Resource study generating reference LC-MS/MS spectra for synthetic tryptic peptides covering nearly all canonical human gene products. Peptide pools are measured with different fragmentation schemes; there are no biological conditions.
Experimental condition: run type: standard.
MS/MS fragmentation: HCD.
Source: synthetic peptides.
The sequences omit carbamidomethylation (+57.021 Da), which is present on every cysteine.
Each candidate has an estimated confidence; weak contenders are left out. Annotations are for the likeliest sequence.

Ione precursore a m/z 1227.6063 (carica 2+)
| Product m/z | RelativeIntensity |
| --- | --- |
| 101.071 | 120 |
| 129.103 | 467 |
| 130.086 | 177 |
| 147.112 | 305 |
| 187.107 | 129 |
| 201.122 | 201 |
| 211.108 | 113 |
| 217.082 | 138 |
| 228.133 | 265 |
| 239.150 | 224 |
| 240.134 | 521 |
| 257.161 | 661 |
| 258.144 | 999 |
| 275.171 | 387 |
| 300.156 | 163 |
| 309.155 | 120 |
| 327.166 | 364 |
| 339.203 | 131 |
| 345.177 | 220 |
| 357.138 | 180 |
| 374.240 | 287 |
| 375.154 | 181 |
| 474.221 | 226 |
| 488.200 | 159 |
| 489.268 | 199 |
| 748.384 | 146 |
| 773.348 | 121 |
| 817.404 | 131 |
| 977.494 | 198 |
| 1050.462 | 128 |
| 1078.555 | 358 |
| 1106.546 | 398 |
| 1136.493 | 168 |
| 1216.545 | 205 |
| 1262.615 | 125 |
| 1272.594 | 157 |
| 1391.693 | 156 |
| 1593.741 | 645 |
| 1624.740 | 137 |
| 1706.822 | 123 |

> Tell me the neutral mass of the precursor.
That works out to 2453.198 Da: (m/z − 1.00728) × 2.

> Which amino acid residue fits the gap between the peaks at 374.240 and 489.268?
The two peaks differ by 115.028; this matches aspartate (D), residue mass 115.027.

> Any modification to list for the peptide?
Nope.

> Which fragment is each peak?
147.112: y1 +K
275.171: y2 +Q
374.240: y3 +V
489.268: y4 +D
748.384: y7 +GTT
817.404: y15²⁺
258.144: b3 +GSL
345.177: b4 +S
977.494: b9
1106.546: b10 +E
1391.693: b13 +PST
1593.741: b15 +SD
1706.822: b16 +L
129.103: y1-H2O
130.086: y1-NH3
257.161: y2-H2O
240.134: b3-H2O
327.166: b4-H2O
1078.555: a10
201.122: internal-SL
217.082: internal-TD
228.133: internal-VQ
375.154: internal-GTTD
488.200: internal-PSTSD
101.071: imm. Q

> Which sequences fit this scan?
* GSLSLSFEREPSTSDLGTTDVQK (99%)

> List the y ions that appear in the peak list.
y1, y2, y3, y4, y7 and y15.

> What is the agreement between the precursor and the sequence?
Calculation gives m/z 1227.6034, hence an error of +2.4 ppm.